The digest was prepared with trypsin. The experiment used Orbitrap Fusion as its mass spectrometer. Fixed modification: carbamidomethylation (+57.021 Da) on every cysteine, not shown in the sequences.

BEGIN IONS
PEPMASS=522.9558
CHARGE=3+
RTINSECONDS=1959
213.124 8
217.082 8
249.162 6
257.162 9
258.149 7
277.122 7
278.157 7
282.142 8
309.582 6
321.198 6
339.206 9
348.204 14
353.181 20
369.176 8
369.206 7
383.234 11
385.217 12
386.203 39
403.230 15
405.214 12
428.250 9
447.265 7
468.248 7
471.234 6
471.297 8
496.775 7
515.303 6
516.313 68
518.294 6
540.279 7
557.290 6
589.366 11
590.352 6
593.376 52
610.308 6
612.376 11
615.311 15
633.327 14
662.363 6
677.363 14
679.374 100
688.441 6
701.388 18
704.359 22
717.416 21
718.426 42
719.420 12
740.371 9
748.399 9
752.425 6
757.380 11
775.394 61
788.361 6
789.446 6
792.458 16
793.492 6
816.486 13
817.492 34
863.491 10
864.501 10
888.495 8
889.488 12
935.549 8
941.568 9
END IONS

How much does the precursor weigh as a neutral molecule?
Take the m/z, subtract 1.00728, multiply what remains by 3, and you get 1565.846 Da.

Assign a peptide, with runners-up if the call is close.
1) FEDKLAALYIQQK 99%

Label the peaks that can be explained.
257.162 is y2-H2O | 258.149 is y2-NH3 | 277.122 is b2 | 385.217 is y3-H2O | 386.203 is y3-NH3 | 403.230 is y3 | 405.214 is int(YIQ) | 428.250 is int(DKLA) | 516.313 is y4 | 518.294 is int(LYIQ) | 615.311 is b5-H2O | 633.327 is b5 | 679.374 is y5 | 701.388 is y12-H2O(2+) | 704.359 is b6 | 757.380 is b7-H2O | 775.394 is b7 | 792.458 is y6 | 863.491 is y7 | 864.501 is y7+i | 888.495 is b8

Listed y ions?
y3, y4, y5, y6 and y7.

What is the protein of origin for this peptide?
Pyruvate dehydrogenase E1 component subunit alpha (pdhA, A0AA94F2J4, Flavobacterium columnare), residues 22 to 34 (other genes whose proteins hold it: 3).

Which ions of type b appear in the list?
b2, b5, b6, b7 and b8.

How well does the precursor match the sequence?
Expected m/z 522.9557; deviation +0.1 ppm.